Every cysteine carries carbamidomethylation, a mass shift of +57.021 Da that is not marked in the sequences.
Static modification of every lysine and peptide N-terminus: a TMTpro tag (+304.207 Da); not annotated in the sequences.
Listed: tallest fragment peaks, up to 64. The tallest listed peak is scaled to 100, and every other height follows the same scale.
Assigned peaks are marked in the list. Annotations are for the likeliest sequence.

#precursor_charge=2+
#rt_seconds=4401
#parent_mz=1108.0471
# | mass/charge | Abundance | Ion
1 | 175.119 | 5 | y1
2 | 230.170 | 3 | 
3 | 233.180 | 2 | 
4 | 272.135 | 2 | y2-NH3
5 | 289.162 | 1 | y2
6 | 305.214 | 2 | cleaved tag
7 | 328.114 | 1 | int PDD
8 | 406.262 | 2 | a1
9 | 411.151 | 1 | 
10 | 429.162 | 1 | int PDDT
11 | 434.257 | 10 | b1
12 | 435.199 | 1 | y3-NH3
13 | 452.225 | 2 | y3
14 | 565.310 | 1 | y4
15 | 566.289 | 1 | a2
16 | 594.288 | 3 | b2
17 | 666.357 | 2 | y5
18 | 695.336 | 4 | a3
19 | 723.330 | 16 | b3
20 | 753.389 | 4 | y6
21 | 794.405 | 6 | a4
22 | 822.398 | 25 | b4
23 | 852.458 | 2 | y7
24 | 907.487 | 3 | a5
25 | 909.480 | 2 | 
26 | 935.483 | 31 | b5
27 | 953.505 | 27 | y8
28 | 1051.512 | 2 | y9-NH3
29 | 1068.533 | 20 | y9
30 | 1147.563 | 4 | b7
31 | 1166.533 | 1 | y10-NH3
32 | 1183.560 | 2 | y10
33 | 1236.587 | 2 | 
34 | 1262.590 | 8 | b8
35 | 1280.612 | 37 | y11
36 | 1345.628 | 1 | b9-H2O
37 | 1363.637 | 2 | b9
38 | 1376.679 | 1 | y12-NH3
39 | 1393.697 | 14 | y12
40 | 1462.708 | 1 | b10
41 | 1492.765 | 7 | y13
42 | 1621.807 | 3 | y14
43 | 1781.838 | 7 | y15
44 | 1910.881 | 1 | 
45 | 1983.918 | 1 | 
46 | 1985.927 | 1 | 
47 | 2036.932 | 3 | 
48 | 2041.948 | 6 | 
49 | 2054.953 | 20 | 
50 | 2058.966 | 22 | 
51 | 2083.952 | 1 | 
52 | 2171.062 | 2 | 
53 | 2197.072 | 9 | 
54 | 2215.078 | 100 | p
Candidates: {"ECEVLPDDTVSTLYNR": "99%"}
Calculated mass: 2214.0799 Da | Bond coverage: 15 of 15 | Precursor neutral mass: 2214.080 Da | Order not shown by the fragments: none

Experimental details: This sample is of Rattus norvegicus origin. Conditions of this sample: material: hippocampus; time: young adult (8 weeks old at start); tmt mix: ethanol gavage and water gavage rats; fraction: 10. Digestion enzyme: trypsin. The mass spectrometer was Q Exactive HF.